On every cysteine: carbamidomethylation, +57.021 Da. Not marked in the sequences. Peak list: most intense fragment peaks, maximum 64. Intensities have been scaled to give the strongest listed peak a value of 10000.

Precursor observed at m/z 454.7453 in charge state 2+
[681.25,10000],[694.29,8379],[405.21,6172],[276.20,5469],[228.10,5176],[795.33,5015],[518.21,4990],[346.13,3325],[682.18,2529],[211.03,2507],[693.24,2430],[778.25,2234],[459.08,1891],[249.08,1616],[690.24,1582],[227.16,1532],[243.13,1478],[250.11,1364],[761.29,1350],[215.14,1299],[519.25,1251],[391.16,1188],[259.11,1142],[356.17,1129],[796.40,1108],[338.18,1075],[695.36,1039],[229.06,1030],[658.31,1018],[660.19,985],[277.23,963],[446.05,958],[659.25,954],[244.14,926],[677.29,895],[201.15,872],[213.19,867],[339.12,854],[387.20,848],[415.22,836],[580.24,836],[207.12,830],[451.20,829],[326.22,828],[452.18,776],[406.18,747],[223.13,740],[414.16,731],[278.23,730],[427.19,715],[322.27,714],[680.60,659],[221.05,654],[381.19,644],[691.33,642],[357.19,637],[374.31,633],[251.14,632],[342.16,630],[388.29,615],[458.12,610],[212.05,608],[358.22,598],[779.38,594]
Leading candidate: LNYIETR - 99%
Calculated monoisotopic mass: 907.4763 Da; Precursor error: -0.3 ppm; Cleavages seen: 5 of 6; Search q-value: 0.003; Stretches of unproven order: T6-R7
Peak annotations: 211.03 (b2-NH3), 228.10 (b2), 259.11 (y2-NH3), 276.20 (y2), 387.20 (y3-H2O), 391.16 (b3), 405.21 (y3), 406.18 (y3 iso1), 518.21 (y4), 519.25 (y4 iso1), 681.25 (y5), 682.18 (y5 iso1), 795.33 (y6), 796.40 (y6 iso1)

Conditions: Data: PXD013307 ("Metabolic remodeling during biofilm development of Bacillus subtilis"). This one is from Bacillus subtilis subsp. subtilis NCIB 3610 = ATCC 6051 = DSM 10. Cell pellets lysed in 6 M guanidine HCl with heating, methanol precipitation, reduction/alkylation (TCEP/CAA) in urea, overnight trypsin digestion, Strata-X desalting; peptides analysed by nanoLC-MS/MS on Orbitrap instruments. Conditions of this sample: strain: NCIB 3610; material: pellicle biofilm cells; time: 32 h. For digestion, trypsin was used. MS/MS fragmentation: HCD. Fragment masses are of low resolution, good to about 0.5 m/z.